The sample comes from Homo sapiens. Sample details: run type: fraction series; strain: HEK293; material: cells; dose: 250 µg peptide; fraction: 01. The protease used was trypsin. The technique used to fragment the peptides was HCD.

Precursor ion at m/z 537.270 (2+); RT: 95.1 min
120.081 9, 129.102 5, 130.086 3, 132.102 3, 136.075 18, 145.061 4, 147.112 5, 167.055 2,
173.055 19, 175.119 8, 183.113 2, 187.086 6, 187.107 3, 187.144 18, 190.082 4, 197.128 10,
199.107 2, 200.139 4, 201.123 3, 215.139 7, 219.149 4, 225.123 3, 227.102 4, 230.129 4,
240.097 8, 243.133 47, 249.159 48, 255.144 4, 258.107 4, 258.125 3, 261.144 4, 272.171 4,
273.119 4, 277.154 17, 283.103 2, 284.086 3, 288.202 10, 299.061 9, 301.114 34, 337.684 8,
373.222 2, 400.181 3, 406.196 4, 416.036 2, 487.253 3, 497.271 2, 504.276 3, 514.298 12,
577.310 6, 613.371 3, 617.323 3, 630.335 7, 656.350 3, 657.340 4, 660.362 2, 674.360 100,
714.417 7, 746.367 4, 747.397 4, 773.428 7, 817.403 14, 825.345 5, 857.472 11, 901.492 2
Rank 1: (carb)-EQVPGFTPR (confidence 99%)
Modifications: carbamylation on the N-terminus
Calculated monoisotopic mass: 1072.5302 Da
Matched intensity: 40%
Bond coverage: 7 of 8
Protein: C-1-tetrahydrofolate synthase, cytoplasmic (MTHFD1, P11586)
Species: Homo sapiens
Precursor neutral mass: 1072.525 Da
Peak annotations: y1 175.119 | y2 272.171 | y3 373.222 | y5 577.310 | y6 674.360 | y6²⁺ 337.684 | y7 773.428 | y8 901.492 | b1 173.055 | b2 301.114 | b3 400.181 | y2-NH3 255.144 | y6-H2O 656.350 | y6-NH3 657.340 | b2-H2O 283.103 | b2-NH3 284.086 | a1 145.061 | a2 273.119 | imm F 120.081